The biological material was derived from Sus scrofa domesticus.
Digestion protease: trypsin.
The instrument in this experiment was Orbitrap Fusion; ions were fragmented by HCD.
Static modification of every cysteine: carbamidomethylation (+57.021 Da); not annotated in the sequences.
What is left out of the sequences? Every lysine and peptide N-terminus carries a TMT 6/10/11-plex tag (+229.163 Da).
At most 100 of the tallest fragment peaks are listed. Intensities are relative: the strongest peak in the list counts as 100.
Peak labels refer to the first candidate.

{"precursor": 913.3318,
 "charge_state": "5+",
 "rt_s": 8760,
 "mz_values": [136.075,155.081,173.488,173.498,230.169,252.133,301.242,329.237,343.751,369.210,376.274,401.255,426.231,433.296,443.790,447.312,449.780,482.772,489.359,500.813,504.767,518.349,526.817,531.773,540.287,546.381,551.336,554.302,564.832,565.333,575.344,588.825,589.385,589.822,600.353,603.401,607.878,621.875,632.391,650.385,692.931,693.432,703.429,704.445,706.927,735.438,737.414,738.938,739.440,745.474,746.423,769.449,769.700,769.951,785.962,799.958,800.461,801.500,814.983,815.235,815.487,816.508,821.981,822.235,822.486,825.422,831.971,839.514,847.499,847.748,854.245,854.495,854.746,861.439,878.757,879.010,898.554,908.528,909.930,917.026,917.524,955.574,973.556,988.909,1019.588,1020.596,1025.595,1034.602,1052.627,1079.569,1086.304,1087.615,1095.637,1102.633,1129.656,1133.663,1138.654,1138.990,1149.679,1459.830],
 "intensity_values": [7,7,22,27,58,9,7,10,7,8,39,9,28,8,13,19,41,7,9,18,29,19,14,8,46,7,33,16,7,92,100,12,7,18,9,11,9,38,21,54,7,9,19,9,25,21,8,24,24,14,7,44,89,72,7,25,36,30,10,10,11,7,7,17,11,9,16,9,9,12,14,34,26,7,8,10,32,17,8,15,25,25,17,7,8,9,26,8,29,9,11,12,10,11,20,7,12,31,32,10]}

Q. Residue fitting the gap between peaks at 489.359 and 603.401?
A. gap=114.042; residue=asparagine (N); residue mass=114.043

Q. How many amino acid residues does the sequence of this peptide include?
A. 35 residues long.

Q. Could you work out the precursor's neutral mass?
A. 4561.623 Da [(m/z − 1.00728) × 5].

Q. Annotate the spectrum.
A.
376.274,y1
489.359,y2
603.401,y3
704.445,y4
801.500,y5
401.255,y5(2+)
898.554,y6
449.780,y6(2+)
955.574,y7
1052.627,y8
526.817,y8(2+)
1149.679,y9
575.344,y9(2+)
988.909,y24(3+)
329.237,b1
343.751,b2(2+)
443.790,b4(2+)
500.813,b5(2+)
1129.656,b6
565.333,b6(2+)
621.875,b7(2+)
650.385,b8(2+)
706.927,b9(2+)
735.438,b10(2+)
799.958,b11(2+)
1025.595,b23(3+)
1095.637,b25(3+)
1138.654,b26(3+)
301.242,a1
909.930,prec-NH3(5+)
252.133,internal-PPG
426.231,internal-PTNL
839.514,internal-PVVAKD
230.169,intact tag
800.461,b11(2+)+i
1138.990,b26(3+)+i

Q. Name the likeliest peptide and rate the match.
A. VKAENEIGIGEPSLPSRPVVAKDPIEPPGPPTNLK [0.99]

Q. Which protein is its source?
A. Titin (A0A480SN35), residues 13245 to 13279; it is shared, with other genes numbering 19.

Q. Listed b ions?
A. b1, b2, b4, b5, b6, b7, b8, b9, b10, b11, b23, b25 and b26.